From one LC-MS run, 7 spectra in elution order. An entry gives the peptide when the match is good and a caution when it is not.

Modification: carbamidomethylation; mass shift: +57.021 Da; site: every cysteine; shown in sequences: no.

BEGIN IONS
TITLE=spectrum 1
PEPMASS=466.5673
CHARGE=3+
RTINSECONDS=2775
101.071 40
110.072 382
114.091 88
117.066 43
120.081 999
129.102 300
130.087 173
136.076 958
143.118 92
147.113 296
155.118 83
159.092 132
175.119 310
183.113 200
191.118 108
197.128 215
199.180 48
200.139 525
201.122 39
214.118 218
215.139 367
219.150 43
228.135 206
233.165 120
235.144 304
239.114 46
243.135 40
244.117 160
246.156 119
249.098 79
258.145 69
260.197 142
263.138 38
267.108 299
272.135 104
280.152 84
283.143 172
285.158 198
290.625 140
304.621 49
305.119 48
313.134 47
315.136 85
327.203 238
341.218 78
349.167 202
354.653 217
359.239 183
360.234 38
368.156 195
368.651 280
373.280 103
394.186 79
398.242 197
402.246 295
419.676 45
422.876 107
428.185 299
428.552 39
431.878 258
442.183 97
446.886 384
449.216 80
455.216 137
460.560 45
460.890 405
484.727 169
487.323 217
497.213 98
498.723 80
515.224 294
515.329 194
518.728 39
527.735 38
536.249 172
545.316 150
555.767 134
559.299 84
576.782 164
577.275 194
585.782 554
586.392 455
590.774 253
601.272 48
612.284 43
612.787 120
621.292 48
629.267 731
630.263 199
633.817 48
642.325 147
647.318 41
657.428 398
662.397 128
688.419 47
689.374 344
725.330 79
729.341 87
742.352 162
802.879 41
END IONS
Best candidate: NIVNEQFILNR with a calcium ion in place of two protons (+37.947 Da) (unlocalised) (prob. 0.90)
Peak labels: 175.119 y1; 402.246 y3; 515.329 y4; 662.397 y5; 536.249 y8++; 585.782 y9++; 642.325 y10++; 428.552 y10+++; 228.135 b2; 327.203 b3; 272.135 y2-NH3; 527.735 y8-NH3++; 576.782 y9-H2O++; 577.275 y9-NH3++; 633.817 y10-NH3++; 200.139 a2; 460.560 parent-H2O+++; 460.890 parent-NH3+++; 341.218 int(ILN); 101.071 immonium Q; 120.081 immonium F

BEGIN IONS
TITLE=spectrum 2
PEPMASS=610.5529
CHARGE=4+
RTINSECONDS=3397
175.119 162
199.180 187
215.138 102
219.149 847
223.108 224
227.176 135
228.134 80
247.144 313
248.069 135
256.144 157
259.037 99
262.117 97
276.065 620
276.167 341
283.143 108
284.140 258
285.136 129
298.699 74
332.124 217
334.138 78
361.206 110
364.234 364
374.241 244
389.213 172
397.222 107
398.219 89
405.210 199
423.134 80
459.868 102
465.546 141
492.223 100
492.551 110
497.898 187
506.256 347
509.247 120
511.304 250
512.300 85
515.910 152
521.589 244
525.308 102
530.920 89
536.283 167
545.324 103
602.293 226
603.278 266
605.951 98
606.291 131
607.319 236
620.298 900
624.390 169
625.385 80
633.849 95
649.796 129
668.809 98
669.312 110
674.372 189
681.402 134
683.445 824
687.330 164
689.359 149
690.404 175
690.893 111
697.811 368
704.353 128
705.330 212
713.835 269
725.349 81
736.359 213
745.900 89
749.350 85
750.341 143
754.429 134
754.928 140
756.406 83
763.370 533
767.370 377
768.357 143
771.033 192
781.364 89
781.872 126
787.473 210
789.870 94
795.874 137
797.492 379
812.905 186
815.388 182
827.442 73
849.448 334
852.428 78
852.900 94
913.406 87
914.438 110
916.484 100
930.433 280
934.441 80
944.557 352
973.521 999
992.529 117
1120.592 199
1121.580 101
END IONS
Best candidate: unknown

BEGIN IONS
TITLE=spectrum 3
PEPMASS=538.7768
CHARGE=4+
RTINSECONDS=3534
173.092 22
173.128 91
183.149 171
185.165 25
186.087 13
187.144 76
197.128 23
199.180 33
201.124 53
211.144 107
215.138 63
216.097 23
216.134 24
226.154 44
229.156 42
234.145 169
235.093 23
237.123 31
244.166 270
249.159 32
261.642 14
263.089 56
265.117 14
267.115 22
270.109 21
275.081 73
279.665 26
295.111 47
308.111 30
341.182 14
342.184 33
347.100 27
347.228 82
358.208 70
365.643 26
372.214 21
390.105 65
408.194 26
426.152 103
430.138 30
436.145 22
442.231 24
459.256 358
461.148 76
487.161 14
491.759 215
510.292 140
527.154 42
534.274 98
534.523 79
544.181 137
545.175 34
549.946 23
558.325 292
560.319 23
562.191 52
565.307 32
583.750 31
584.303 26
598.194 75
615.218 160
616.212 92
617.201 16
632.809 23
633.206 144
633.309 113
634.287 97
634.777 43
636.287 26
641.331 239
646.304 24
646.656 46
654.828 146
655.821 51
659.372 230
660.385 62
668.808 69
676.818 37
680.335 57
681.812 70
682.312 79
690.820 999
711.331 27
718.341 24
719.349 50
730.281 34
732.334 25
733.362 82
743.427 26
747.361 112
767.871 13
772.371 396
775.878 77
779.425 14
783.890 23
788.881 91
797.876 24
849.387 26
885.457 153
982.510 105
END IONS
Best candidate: ITANTTIQIVGDDLTVTNPK with a calcium ion in place of two protons (+37.947 Da) (unlocalised) (prob. 0.40); alternatively something else (prob. 0.60)
Peak labels: 244.166 y2; 358.208 y3; 459.256 y4; 558.325 y5; 279.665 y5++; 659.372 y6; 719.349 y13++; 215.138 b2; 226.154 y2-H2O; 341.182 y3-NH3; 442.231 y4-NH3; 197.128 b2-H2O; 584.303 b6-H2O; 187.144 a2; 534.274 parent-H2O++++; 534.523 parent-NH3++++

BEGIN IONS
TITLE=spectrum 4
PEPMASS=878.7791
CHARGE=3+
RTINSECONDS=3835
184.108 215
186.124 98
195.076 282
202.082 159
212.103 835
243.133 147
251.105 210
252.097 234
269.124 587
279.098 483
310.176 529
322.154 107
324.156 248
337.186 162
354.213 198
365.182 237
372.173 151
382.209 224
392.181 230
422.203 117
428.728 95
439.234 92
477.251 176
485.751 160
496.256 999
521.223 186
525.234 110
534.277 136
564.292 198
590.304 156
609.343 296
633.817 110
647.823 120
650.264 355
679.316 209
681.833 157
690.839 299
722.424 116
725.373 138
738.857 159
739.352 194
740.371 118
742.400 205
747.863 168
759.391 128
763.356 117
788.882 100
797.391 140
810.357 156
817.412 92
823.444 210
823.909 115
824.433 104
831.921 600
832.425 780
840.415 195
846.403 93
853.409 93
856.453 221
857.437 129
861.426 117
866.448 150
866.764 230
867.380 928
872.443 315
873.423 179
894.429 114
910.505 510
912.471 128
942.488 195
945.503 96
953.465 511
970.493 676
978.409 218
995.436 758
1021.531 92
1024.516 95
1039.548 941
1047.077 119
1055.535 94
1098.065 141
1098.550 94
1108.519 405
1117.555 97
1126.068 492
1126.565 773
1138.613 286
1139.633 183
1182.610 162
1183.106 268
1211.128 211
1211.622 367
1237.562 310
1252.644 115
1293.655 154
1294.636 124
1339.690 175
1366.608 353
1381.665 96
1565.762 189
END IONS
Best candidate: NPGLGFRPMPPESNVESTLIWYK selected as M+2 (prob. 0.99)
Peak labels: 310.176 y2; 496.256 y3; 609.343 y4; 722.424 y5; 910.505 y7; 1039.548 y8; 1138.613 y9; 1339.690 y11; 831.921 y14++; 1126.068 y19++; 1182.610 y20++; 1211.128 y21++; 212.103 b2; 269.124 b3; 382.209 b4; 439.234 b5; 742.400 b7; 970.493 b9; 485.751 b9++; 534.277 b10++; 1293.655 b12; 690.839 b13++; 747.863 b14++; 797.391 b15++; 1021.531 y8-H2O; 1117.555 y19-NH3++; 195.076 b2-NH3; 252.097 b3-NH3; 365.182 b4-NH3; 422.203 b5-NH3; 725.373 b7-NH3; 953.465 b9-NH3; 681.833 b13-H2O++; 738.857 b14-H2O++; 739.352 b14-NH3++; 788.882 b15-NH3++; 853.409 b16-NH3++; 184.108 a2; 354.213 a4; 872.443 parent-NH3+++; 202.082 int(SN); 324.156 int(PPE); 525.234 int(PPESN); 832.425 y14++ isotope; 1126.565 y19++ isotope; 1183.106 y20++ isotope; 1211.622 y21++ isotope

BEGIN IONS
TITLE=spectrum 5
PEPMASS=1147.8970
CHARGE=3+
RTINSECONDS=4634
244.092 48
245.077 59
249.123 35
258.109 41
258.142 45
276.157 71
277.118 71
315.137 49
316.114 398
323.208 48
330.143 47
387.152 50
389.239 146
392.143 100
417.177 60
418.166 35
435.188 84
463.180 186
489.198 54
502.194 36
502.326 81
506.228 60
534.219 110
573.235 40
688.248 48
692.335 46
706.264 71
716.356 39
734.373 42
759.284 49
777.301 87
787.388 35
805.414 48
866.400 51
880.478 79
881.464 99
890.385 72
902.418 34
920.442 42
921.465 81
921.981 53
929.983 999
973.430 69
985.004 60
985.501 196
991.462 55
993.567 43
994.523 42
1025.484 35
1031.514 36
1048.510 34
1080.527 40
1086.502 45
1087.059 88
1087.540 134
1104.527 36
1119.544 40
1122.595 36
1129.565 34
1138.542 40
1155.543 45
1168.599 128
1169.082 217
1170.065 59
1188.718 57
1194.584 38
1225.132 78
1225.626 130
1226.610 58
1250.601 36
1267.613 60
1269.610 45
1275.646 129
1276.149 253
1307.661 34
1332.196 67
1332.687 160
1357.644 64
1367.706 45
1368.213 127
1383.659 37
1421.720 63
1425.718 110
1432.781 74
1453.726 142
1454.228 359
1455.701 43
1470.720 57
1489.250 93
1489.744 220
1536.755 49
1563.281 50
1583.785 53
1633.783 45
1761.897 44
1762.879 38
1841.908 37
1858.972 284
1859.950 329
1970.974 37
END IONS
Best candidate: ADEFAGDALTLYWQPPKDNGGAEITNYIIEK selected as M+2 (prob. 0.50); alternatively ADEFAGDALTLYWQ[Deamidated]PPKDNGGAEITNYIIEK selected as M+1 (prob. 0.45)
Deamidation and a 13C precursor both add about 1 Da.
Peak labels (first sequence): 276.157 y2; 389.239 y3; 502.326 y4; 880.478 y7; 993.567 y8; 1122.595 y9; 1307.661 y12; 1421.720 y13; 1536.755 y14; 1761.897 y16; 881.464 y16++; 1858.972 y17; 929.983 y17++; 1087.059 y19++; 1168.599 y20++; 1225.132 y21++; 1275.646 y22++; 1332.196 y23++; 1367.706 y24++; 1453.726 y26++; 1489.250 y27++; 316.114 b3; 463.180 b4; 534.219 b5; 706.264 b7; 777.301 b8; 890.385 b9; 1104.527 b11; 258.142 y2-H2O; 1841.908 y17-NH3; 921.465 y17-NH3++; 985.004 y18-H2O++; 985.501 y18-NH3++; 573.235 b6-H2O; 688.248 b7-H2O; 759.284 b8-H2O; 973.430 b10-H2O; 1086.502 b11-H2O; 435.188 a4; 506.228 a5; 244.092 int(AGD); 245.077 int(DE); 249.123 int(EF-CO); 258.109 int(GAE); 277.118 int(EF); 323.208 int(PPK); 392.143 int(DEF); 1225.626 y21++ isotope; 1276.149 y22++ isotope; 1332.687 y23++ isotope; 1368.213 y24++ isotope; 1454.228 y26++ isotope; 1489.744 y27++ isotope

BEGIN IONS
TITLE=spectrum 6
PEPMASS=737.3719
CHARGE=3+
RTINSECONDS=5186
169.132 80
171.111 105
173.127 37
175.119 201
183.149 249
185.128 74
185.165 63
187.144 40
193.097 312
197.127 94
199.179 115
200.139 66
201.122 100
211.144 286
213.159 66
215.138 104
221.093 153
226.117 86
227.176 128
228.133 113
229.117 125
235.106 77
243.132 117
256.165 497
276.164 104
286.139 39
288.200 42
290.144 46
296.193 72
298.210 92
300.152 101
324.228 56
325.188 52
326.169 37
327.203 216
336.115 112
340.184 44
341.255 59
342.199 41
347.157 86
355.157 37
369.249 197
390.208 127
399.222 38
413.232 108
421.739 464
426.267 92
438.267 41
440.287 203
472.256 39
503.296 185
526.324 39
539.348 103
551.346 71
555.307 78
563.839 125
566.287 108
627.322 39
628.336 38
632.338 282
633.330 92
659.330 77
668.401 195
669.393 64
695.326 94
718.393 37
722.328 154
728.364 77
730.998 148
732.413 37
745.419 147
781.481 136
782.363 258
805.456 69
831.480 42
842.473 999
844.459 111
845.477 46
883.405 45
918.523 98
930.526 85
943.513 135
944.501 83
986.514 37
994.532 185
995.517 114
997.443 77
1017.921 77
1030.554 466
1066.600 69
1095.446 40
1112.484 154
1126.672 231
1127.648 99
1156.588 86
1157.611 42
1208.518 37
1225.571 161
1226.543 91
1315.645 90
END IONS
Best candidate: GYDPLLNLVLDNTSEYLRD (prob. 0.90)
Peak labels: 290.144 y2; 566.287 y4; 695.326 y5; 782.363 y6; 883.405 y7; 997.443 y8; 1112.484 y9; 1225.571 y10; 995.517 y17++; 221.093 b2; 336.115 b3; 659.330 b6; 1095.446 y9-NH3; 1208.518 y10-NH3; 986.514 y17-H2O++; 193.097 a2

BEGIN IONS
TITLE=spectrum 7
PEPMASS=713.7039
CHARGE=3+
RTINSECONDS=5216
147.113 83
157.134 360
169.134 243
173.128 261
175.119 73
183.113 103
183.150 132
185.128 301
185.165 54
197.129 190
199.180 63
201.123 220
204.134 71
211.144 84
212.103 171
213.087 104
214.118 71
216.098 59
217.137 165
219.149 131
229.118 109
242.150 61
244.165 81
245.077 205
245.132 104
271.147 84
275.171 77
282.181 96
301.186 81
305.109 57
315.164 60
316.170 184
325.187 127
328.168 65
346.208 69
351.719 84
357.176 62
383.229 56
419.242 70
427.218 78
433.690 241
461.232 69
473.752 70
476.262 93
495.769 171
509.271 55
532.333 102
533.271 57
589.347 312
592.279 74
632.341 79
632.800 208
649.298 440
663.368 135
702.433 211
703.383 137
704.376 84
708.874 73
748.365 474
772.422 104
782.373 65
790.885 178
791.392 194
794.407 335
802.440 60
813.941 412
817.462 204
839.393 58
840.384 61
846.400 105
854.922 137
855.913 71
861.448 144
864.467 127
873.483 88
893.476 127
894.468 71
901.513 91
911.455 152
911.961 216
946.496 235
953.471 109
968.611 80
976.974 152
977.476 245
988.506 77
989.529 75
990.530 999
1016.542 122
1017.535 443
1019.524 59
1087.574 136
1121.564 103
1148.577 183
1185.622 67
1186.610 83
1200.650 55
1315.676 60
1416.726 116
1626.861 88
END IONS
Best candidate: HGPLALIDEAMPVMMIIMR selected as M+1 (prob. 0.99)
Peak labels: 175.119 y1; 419.242 y3; 532.333 y4; 663.368 y5; 794.407 y6; 893.476 y7; 990.530 y8; 495.769 y8++; 1121.564 y9; 476.262 b5; 589.347 b6; 702.433 b7; 351.719 b7++; 817.462 b8; 946.496 b9; 473.752 b9++; 1017.535 b10; 509.271 b10++; 1148.577 b11; 282.181 int(PLA); 328.168 int(MPV)

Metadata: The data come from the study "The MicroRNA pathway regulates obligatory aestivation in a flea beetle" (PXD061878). Organism: Psylliodes chrysocephalus. Whole bodies of four females pooled, urea/thiourea extraction, chloroform/methanol precipitation, trypsin digestion in RapiGest, C18 StageTip cleanup; nano-LC reversed phase on Q Exactive HF, data-dependent top-10 HCD, label-free quantification in MaxQuant. Sample details: material: whole body, adult females (pool of 4). Proteolysis: trypsin. Fragmentation was carried out by HCD.